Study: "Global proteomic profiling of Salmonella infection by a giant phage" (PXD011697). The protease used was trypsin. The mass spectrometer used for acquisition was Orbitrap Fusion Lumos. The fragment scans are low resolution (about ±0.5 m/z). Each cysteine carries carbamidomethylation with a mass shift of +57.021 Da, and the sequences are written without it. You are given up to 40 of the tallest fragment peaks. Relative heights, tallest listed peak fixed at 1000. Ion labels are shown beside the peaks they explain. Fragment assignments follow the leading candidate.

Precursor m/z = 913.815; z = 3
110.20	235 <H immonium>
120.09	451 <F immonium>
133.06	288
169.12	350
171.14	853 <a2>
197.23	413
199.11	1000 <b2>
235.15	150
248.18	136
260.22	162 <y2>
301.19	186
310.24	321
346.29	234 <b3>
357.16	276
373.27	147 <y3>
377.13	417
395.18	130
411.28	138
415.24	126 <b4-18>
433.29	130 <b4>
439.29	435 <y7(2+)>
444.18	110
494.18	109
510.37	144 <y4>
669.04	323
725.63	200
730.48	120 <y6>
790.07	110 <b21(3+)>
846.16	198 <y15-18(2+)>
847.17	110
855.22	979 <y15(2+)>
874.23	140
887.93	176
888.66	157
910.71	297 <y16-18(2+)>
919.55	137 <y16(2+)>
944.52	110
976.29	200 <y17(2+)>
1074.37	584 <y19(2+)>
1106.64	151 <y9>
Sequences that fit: {"VVFSCPVLEPTGPLHTQFGYHIIK": 0.99}
Modified residues: only the fixed ones | Calculated monoisotopic mass: 2738.4254 Da | Bond coverage: 13 of 23